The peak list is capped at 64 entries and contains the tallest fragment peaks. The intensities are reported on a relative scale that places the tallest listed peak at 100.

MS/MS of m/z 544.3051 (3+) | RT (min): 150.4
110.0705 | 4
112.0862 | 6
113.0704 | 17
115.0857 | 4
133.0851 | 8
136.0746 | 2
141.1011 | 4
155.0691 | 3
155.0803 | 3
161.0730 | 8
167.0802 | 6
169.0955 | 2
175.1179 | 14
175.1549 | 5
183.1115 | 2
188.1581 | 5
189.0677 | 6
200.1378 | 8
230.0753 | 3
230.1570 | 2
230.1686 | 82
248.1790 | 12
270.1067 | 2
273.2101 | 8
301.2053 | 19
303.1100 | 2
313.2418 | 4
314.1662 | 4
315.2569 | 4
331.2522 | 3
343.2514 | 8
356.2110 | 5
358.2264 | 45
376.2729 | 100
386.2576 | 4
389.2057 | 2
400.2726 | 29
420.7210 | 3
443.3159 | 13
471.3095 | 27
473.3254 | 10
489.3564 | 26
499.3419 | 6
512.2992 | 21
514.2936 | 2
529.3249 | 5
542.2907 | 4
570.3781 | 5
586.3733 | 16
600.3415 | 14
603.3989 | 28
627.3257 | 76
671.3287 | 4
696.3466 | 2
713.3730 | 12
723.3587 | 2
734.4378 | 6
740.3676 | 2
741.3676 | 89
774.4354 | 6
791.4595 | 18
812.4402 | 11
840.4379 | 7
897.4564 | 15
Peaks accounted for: 376.2729: y1; 489.3564: y2; 603.3989: y3; 734.4378: y4; 791.4595: y5; 301.2053: b1; 358.2264: b2; 512.2992: b4; 627.3257: b5; 741.3676: b6; 840.4379: b7; 897.4564: b8; 586.3733: y3-NH3; 774.4354: y5-NH3; 723.3587: b6-H2O; 273.2101: a1; 713.3730: a6; 812.4402: a7; 155.0803: int. GP; 161.0730: int. GM-CO; 189.0677: int. GM; 230.0753: int. DN; 270.1067: int. PGD; 303.1100: int. GMN; 230.1686: tag ion
Top candidate: [TMT6plex]-AGPGDNVGMNIK[TMT6plex]
Conf.: secure
Modifications: a TMT 6/10/11-plex tag on the N-terminus and a TMT 6/10/11-plex tag on K12 | Molecular formula: C64[13C]8H121N17[15N]2O21S | Theoretical neutral mass: 1629.8914 Da | Precursor mass error: +1.3 ppm | Bonds covered: 10 of 11 | Order not shown by the fragments: P3-G4

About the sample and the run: The sample under study is from Chlamydomonas reinhardtii. Conditions of this sample: method: TMT 6-plex, Q Exactive Plus. Digestion protease: trypsin. MS/MS fragmentation: HCD.